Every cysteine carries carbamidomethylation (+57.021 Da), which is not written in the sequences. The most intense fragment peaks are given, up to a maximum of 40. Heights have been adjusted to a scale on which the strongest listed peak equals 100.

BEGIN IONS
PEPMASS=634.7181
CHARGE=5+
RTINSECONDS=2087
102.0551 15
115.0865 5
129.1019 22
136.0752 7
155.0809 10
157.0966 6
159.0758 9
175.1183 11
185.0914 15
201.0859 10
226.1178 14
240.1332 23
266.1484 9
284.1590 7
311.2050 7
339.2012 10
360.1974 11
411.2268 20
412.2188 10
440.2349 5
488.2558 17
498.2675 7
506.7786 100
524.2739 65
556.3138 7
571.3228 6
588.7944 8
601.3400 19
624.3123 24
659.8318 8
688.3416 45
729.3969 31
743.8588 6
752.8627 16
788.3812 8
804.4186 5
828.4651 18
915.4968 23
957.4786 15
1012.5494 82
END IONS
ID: LGPASAADTGSEAKPGALAEGAAEPEPQRHAGR
Assignment confidence: 90%
Mods: none | Precursor mass error: -0.2 ppm | Matched intensity: 38% | Bond coverage: 12 of 32 | Protein: Telomeric repeat-binding factor 2-interacting protein 1 (TERF2IP, Q9NYB0)
What each peak is:
- 102.0551: immonium E
- 175.1183: y1
- 226.1178: int GPA
- 311.2050: a4
- 339.2012: b4
- 411.2268: y7^2
- 440.2349: y4
- 524.2739: y9^2
- 588.7944: y10^2
- 624.3123: y11^2
- 659.8318: y12^2
- 688.3416: y13^2
- 743.8588: y14-18^2
- 752.8627: y14^2
- 788.3812: y15^2
- 804.4186: y7-17
- 957.4786: y19^2

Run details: Sample origin: Homo sapiens. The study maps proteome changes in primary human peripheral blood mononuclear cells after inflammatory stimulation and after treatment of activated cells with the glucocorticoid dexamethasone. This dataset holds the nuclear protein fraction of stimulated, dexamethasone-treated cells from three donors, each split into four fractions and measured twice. The proteins had been digested by trypsin. The method of fragmentation was HCD.